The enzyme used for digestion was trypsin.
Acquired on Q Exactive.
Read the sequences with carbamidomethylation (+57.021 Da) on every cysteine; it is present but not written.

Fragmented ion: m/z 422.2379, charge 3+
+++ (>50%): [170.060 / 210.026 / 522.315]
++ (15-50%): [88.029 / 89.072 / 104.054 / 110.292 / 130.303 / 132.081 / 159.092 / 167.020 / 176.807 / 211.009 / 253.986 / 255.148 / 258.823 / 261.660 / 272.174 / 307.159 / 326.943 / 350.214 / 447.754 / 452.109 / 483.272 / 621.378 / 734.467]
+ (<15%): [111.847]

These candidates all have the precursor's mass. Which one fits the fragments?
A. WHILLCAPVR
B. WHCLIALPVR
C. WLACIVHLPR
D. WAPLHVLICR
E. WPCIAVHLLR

C; WLACIVHLPR. b and y ions that find a matching peak: 0 for A, 0 for B, 7 for C, 0 for D and 0 for E.

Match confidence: confident, 99%
Interpreted peaks:
522.32  y4
272.17  y2
159.09  immonium W
734.47  y6
621.38  y5
447.75  y7++
483.27  y8++
261.66  y4++
255.15  y2-NH3